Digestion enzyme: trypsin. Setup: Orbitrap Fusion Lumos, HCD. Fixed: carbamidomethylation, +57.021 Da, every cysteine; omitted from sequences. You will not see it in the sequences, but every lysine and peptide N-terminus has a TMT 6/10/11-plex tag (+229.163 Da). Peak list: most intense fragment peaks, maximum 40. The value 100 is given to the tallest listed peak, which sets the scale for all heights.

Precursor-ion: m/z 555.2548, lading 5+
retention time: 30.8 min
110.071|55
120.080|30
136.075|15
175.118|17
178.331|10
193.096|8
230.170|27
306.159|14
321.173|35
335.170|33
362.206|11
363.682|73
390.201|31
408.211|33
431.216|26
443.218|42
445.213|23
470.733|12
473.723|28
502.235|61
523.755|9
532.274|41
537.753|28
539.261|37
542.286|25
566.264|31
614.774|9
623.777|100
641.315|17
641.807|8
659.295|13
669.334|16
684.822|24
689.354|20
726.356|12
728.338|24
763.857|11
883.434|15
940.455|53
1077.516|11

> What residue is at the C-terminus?
Arginine, symbol R.

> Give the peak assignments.
mz,ion
175.12,y1
306.16,y2
443.22,y3
542.29,y4
689.35,y5
883.43,y7
940.46,y8
470.73,y8++
1077.52,y9
539.26,y9++
684.82,y12++
728.34,y13++
763.86,y14++
532.27,b4
669.33,b5
335.17,b5++
726.36,b6
363.68,b6++
445.21,b7++
473.72,b8++
502.24,b9++
537.75,b10++
566.26,b11++
623.78,b12++
659.30,b13++
614.77,b12-H2O++
110.07,imm. H
120.08,imm. F
136.08,imm. Y
230.17,tag ion

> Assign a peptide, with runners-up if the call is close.
GMGGHGYGGAGDASSGFHGGHFVHMR, high

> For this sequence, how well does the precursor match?
The calculated value is m/z 555.2552, and the resulting error is -0.7 ppm.

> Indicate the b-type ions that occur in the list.
b4, b5, b6, b7, b8, b9, b10, b11, b12 and b13.